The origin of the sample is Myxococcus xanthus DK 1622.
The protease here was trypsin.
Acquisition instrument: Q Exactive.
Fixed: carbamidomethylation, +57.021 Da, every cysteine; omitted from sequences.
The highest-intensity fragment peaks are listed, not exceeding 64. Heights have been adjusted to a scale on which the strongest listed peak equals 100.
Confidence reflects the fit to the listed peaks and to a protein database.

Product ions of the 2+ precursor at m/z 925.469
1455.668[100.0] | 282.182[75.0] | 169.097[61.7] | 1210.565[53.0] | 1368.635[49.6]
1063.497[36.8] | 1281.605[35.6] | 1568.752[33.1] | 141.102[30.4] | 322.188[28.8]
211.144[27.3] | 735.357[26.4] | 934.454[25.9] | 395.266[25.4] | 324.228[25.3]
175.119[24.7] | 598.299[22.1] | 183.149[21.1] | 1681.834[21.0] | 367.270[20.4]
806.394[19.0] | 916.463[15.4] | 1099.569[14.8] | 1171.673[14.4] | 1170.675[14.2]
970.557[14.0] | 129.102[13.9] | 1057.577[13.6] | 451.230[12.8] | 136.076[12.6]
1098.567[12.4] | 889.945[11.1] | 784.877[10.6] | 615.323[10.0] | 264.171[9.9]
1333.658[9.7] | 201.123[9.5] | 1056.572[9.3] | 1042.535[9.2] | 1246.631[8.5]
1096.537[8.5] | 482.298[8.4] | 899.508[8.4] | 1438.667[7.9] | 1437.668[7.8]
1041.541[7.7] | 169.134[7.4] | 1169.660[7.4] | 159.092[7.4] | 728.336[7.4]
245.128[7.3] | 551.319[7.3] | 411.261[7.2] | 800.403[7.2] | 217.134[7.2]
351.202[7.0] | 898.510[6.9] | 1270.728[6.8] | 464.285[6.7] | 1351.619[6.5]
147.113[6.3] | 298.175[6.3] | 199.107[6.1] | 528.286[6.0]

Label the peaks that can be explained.
141.10 → a2+
169.10 → b2+
175.12 → y1+
183.15 → int PL-CO
201.12 → int LS
211.14 → int PL
264.17 → b3-H2O+
282.18 → b3+
322.19 → y2+
324.23 → int PLL
367.27 → a4+
395.27 → b4+
411.26 → int PLLS
451.23 → y3+
464.29 → b5-H2O+
482.30 → b5+
551.32 → b6-H2O+
598.30 → y4+
728.34 → y12++
735.36 → y5+
784.88 → y13++
806.39 → y6+
889.95 → y15++
934.45 → y7+
1063.50 → y8+
1210.57 → y9+
1281.61 → y10+
1351.62 → y11-NH3+
1368.64 → y11+
1437.67 → y12-H2O+
1438.67 → y12-H2O+ isotope
1455.67 → y12+
1568.75 → y13+
1681.83 → y14+

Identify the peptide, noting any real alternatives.
APLLSSAFEQAHFEFR 0.99
Likely interfering peptide: MGQDFVLSAALVSPQGAR (2+), giving y5+ 528.29, y6+ 615.32, y9+ 898.51, y12+ 1169.66